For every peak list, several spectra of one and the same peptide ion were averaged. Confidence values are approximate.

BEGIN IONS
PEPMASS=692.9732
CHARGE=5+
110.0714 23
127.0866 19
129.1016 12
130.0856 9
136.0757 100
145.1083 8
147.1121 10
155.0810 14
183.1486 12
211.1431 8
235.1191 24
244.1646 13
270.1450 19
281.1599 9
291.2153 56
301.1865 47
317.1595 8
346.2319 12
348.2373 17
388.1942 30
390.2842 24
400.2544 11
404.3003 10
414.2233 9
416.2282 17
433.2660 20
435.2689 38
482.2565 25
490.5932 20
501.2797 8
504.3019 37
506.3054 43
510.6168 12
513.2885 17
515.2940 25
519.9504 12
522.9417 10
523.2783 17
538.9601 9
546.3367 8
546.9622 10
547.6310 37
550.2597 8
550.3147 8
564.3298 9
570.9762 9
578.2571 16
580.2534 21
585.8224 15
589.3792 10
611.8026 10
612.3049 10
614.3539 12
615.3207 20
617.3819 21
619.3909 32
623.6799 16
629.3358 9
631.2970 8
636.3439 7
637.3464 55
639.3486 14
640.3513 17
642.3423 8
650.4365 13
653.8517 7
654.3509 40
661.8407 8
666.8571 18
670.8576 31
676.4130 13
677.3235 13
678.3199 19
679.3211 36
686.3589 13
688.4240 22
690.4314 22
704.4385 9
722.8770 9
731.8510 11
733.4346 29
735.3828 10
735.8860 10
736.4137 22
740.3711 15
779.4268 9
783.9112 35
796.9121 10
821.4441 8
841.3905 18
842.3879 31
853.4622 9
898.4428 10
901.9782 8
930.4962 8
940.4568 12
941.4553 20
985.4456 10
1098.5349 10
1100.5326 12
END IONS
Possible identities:
- [+144.1021]-GADINAPDK[+144.1021]HHITPLLSAVYEGHVSC[+57.0215]VK[+144.1021] (confidence 99%)
Mods: an iTRAQ 4-plex tag on the N-terminus, an iTRAQ 4-plex tag on K9, carbamidomethylation on C26 and an iTRAQ 4-plex tag on K28 | Calculated monoisotopic mass: 3459.8298 Da | Order taken from the database: G1-D3, P7-D8, S17-V19, Y20-E21, G22-H23
Assignments: 136.0757 is imm. Y; 291.2153 is y1; 637.3464 is y4; 654.3509 is b10(2+); 388.1942 is b3; 482.2565 is b11(3+); 390.2842 is y2; 110.0714 is imm. H; 736.4137 is y5; 615.3207 is b5; 623.6799 is b15(3+); 740.3711 is y12(2+); 585.8224 is b9(2+); 686.3589 is b6; 519.9504 is b12(3+); 612.3049 is y9(2+) M+1; 898.4428 is b8; 796.9121 is y13(2+); 611.8026 is y9(2+); 853.4622 is y14(2+); 779.4268 is b12(2+); 722.8770 is b11(2+); 501.2797 is b4; 145.1083 is cleaved tag; 901.9782 is y15(2+); 930.4962 is y7; 550.3147 is y3

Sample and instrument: Species of origin: Plasmodium falciparum. For these spectra the fragmentation method was HCD.